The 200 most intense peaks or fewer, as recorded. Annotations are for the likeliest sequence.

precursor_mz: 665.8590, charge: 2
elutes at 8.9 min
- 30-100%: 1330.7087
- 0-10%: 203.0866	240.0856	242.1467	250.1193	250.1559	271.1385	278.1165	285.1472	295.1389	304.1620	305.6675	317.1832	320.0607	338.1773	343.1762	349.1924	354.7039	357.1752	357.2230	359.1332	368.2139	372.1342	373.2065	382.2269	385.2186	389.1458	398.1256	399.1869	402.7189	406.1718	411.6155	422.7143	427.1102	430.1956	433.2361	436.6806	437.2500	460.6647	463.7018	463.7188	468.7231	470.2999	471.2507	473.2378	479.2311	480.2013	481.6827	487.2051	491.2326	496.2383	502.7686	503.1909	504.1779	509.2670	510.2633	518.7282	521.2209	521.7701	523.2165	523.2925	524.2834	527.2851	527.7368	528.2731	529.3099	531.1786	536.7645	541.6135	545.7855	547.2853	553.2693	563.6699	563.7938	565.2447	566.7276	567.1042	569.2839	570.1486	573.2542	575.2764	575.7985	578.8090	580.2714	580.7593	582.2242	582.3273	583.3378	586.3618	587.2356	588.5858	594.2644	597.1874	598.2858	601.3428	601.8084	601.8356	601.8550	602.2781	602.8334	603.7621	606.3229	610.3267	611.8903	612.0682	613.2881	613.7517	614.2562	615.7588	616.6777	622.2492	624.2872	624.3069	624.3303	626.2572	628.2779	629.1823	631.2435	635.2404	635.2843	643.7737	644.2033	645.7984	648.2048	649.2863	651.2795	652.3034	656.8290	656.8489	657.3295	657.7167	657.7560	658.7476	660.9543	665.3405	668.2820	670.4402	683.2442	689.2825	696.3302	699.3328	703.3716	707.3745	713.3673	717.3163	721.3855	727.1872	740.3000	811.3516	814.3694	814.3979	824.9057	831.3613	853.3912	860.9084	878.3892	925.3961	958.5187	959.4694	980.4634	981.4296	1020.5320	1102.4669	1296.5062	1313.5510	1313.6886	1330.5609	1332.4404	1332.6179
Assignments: 373.2065: y3; 527.2851: y5; 624.3303: y6; 721.3855: y7; 523.2925: y10++; 601.3428: y11++; 385.2186: b3; 610.3267: b5; 707.3745: b6; 402.7189: b7++; 958.5187: b9; 528.2731: b10++; 509.2670: y5-H2O; 606.3229: y6-H2O; 304.1620: y6-NH3++; 703.3716: y7-H2O; 471.2507: b9-NH3++; 357.2230: a3; 656.8489: parent-H2O++; 657.3295: parent-NH3++; 1330.7087: parent
Sequences that fit:
- ERVPQPPPGPEK | 90%
PTMs: none
Elemental formula: C59H95N17O18
Calculated monoisotopic mass: 1329.7041 Da
Share of listed intensity explained: 68%
Backbone bonds with an ion: 8 of 11
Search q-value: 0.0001
Measured neutral mass: 1329.703 Da
Apparently also in the isolation window: NYQNDGDSVYR [z=2] - 338.1773: y2; 406.1718: b3; 437.2500: y3; 635.2404: b5; 696.3302: y6; 811.3516: y7; 925.3961: y8

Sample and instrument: The sample was prepared from Akkermansia muciniphila ATCC BAA-835. Sample conditions: strain: ATCC BAA-835; treatment: monoculture; medium: BHI base medium; material: cell pellet; time: 24 h. The proteins were cleaved with trypsin. Spectra were acquired on timsTOF Pro.